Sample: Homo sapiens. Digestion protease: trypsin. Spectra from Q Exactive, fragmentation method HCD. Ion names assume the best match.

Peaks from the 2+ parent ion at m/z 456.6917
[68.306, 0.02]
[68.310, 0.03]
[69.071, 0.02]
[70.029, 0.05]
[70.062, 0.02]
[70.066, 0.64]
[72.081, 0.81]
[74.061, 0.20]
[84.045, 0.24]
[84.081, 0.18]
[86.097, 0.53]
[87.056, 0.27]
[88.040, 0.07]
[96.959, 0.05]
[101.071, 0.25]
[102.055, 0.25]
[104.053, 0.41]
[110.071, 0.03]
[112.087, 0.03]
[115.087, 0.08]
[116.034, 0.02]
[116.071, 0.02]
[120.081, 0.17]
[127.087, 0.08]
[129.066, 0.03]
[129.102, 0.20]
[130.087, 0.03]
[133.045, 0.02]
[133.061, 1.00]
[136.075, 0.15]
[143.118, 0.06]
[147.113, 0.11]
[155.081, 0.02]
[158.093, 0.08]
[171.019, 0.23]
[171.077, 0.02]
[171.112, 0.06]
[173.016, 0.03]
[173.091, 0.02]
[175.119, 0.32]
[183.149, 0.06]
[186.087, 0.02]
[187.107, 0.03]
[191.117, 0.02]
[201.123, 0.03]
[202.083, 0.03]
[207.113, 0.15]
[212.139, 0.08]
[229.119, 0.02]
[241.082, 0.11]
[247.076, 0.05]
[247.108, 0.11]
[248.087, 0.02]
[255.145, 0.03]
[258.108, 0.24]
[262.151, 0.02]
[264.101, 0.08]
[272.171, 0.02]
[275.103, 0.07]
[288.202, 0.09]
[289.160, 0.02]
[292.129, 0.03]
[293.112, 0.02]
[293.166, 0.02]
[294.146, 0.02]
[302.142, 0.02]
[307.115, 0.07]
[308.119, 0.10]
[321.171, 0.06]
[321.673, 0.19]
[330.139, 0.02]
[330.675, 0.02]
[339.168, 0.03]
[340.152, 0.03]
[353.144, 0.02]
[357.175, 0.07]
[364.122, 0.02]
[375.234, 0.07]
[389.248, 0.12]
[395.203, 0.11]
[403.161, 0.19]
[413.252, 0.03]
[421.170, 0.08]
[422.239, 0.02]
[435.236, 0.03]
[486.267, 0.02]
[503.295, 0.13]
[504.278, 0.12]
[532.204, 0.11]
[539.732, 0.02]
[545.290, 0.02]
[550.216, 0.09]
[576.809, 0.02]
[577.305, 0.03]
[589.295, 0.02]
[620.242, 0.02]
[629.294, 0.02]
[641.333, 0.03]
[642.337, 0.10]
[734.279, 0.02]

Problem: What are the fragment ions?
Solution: 72.08 (V immonium) | 84.05 (E-H2O immonium) | 87.06 (N immonium) | 101.07 (Q immonium) | 102.06 (a1) | 104.05 (M immonium) | 116.03 (y1-NH3) | 133.06 (y1) | 136.08 (Y immonium) | 247.08 (y2-NH3) | 264.10 (y2) | 275.10 (b2-H2O) | 293.11 (b2) | 339.17 (internal QEV-H2O) | 357.18 (internal QEV) | 403.16 (b3-H2O) | 421.17 (b3) | 532.20 (b4-H2O) | 550.22 (b4)

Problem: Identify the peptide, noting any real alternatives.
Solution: EYQEVMN
Probability correct: 95%
Other possibilities: nothing close

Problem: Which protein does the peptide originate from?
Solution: Keratin, type II cuticular Hb2 (KRT82, Q9NSB4), residues 402 to 408; it is shared, with other genes numbering 5.

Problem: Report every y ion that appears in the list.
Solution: y1 and y2.

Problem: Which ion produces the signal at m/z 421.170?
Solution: That peak, m/z 421.170, is b3: the first 3 residues (EYQ), charge 1+.